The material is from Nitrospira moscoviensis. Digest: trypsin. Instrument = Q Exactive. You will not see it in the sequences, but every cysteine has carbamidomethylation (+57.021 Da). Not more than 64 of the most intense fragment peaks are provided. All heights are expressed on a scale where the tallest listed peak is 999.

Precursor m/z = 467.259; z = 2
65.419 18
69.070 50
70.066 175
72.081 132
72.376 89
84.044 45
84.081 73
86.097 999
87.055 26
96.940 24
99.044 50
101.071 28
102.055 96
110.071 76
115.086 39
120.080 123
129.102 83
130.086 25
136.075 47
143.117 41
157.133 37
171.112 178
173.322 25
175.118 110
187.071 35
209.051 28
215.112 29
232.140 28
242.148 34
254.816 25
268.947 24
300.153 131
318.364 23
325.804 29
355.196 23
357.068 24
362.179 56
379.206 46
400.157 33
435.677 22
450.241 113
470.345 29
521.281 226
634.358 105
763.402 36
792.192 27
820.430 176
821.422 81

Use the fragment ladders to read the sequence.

The precursor at m/z 467.259, charge 2+, has a neutral mass of 932.503 Da.

From the C-terminus, the y series, with water plus one proton (19.018) as its origin:
y1 175.118: +156.100 = R
y2 232.140: +57.022 = G
y3 379.206: +147.066 = F
y4 450.241: +71.035 = A
y5 521.281: +71.040 = A
y6 634.358: +113.077 = L/I
y7 763.402: +129.044 = E
y8 820.430: +57.028 = G
Spacing between the final y ion and MH+: 113.08 = L/I

The b-ion series, read from the N-terminus, with a start of 1.007 (one proton):
b2 171.112: +170.105 = a gap, perhaps A + V, or G + L/I
b3 300.153: +129.041 = E

Assigned peptide IGELAAFGR, theoretical mass 932.508 Da. Caveat: nothing in these steps tells L from I.

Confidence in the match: near certain, 99%
Peak annotations:
- 175.118: y1
- 232.140: y2
- 379.206: y3
- 450.241: y4
- 521.281: y5
- 634.358: y6
- 763.402: y7
- 820.430: y8
- 171.112: b2
- 300.153: b3
- 215.112: y2-NH3
- 362.179: y3-NH3
- 143.117: a2
- 187.071: internal GE
- 84.044: imm. E-H2O
- 86.097: imm. L/I
- 102.055: imm. E
- 120.080: imm. F